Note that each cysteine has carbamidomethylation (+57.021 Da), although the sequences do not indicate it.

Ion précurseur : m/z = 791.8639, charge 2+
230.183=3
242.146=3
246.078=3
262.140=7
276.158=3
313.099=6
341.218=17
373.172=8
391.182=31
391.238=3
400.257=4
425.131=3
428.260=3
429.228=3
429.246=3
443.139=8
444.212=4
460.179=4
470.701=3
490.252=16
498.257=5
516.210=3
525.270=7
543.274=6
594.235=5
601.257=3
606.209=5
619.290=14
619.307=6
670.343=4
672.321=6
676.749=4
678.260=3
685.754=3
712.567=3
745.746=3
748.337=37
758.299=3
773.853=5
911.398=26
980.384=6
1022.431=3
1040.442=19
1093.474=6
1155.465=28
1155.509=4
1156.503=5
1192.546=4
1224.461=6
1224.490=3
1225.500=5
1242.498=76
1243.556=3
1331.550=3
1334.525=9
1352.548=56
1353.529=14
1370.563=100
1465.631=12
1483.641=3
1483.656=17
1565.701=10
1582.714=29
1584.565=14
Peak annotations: 262.14 is y2; 391.18 is y3; 490.25 is y4; 619.29 is y5; 748.34 is y6; 911.40 is y7; 1040.44 is y8; 1155.47 is y9; 1242.50 is y10; 1370.56 is y11; 1483.64 is y12; 341.22 is b3; 543.27 is b5; 672.32 is b6; 1093.47 is b9; 1192.55 is b10; 373.17 is y3-18; 1022.43 is y8-18; 1224.49 is y10-18; 1352.55 is y11-18; 1353.53 is y11-17; 1465.63 is y12-18; 525.27 is b5-18; 1582.71 is precursor; 444.21 is int. LQSD
Suggested sequence: VLQSDEYEEVEDK (0.99)
Modifications: none
Molecular formula: C67H103N15O29
Calculated monoisotopic mass: 1581.7046 Da
Precursor error: +5.5 ppm
Cleavages seen: 11 of 12
Protein's organism: Homo sapiens
Order not fixed by the main ion series: D12-K13

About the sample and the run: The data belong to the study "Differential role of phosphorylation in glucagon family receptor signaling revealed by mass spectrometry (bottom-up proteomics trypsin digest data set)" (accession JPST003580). Source organism: Homo sapiens. Recorded for this sample: strain: FreeStyle 293-F; material: cells; treatment: vehicle (DMSO); time: 10 min. Digestion: trypsin.